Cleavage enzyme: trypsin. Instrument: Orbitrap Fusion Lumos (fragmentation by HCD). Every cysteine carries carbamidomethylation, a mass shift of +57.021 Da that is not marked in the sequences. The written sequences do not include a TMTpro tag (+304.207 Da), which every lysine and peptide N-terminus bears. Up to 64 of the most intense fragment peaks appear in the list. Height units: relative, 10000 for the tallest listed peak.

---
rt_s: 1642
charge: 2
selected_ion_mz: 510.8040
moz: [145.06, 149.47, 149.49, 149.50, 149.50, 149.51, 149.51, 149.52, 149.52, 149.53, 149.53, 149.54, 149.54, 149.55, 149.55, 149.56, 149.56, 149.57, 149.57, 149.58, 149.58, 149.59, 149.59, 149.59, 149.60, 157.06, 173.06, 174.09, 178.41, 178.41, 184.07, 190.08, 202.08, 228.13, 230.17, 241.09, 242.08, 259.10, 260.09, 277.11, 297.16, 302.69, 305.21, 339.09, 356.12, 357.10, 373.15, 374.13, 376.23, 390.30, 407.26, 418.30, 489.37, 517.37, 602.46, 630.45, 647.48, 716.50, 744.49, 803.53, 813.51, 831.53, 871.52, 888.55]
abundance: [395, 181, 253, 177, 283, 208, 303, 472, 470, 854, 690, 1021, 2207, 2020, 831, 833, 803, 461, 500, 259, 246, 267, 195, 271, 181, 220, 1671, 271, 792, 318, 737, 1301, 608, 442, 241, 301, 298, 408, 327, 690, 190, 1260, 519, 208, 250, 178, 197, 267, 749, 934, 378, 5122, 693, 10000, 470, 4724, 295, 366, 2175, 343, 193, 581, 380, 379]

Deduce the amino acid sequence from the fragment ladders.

The neutral mass of the precursor (m/z 510.8040, 2+) is 1019.593 Da.

b series from the N-terminal end, starting value H+ (1.007):
b1 418.30: +417.29 = L/I with the terminal +304.21
b2 517.37: +99.07 = V
b3 630.45: +113.08 = L/I
b4 744.49: +114.04 = N
b5 831.53: +87.04 = S
b6 888.55: +57.02 = G
Whole peptide (MH+, less water) minus the last b ion: 114.04 = N

Record: peptide LVINSGN, matched; mass 1019.594 Da, calculated. The mass differences alone cannot distinguish L from I.

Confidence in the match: confident, 99%
Peak identities:
int(SG)	145.06
y2-NH3	173.06
int(NS-CO)	174.09
int(NS-H2O)	184.07
y2	190.08
int(NS)	202.08
int(IN)	228.13
y3-H2O	259.10
y3-NH3	260.09
y3	277.11
cleaved tag	305.21
y4-H2O	373.15
y4-NH3	374.13
a1	390.30
b1	418.30
a2	489.37
b2	517.37
a3	602.46
b3	630.45
a4	716.50
b4	744.49
a5	803.53
b5-H2O	813.51
b5	831.53
b6-NH3	871.52
b6	888.55